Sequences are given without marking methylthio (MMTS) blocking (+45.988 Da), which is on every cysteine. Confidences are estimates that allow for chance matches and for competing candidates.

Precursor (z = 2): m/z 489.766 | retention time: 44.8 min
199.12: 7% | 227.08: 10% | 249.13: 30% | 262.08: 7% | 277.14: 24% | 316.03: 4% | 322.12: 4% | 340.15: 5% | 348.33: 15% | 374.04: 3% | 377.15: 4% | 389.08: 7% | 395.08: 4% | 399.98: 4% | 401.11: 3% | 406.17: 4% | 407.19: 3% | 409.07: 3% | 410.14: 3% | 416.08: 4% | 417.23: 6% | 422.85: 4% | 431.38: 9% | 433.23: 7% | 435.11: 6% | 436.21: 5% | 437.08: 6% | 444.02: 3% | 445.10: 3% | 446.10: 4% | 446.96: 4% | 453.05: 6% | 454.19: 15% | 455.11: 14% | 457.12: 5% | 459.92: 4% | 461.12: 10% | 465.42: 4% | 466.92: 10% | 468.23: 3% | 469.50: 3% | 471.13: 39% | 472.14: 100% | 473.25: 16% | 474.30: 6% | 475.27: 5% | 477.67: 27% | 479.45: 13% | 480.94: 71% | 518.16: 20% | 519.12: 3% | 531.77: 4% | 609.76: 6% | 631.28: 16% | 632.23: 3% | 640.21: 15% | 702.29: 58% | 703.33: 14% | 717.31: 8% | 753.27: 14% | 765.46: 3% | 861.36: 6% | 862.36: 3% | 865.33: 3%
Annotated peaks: 249.13 a2; 277.14 b2; 348.33 b3; 389.08 y3; 461.12 b4; 480.94 parent-H2O^2; 518.16 y4; 519.12 y4 isotope; 631.28 y5; 632.23 y5 isotope; 702.29 y6; 703.33 y6 isotope; 865.33 y7
Top candidate: IYAIEVDR
Reliability: high
Other contenders: n/a
PTMs: none | Chemical formula: C44H71N11O14 | Calculated mass: 977.5182 Da | Bond coverage: 5 of 7 | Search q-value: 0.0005 | Protein match: Protein irg-7 (irg-7, A0A131MBU3) | Precursor neutral mass: 977.517 Da

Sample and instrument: The study's record names Caenorhabditis elegans and Homo sapiens. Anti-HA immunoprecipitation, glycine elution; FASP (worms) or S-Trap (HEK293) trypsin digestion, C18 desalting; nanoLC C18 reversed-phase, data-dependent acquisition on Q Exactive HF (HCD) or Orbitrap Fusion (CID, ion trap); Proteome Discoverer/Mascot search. Experimental condition: material: whole worms; extract: anti-HA immunoprecipitate; method: Orbitrap Fusion, CID ion trap. Cleavage enzyme: trypsin. The fragments were produced by CID. The fragment scans are low resolution (about ±0.5 m/z).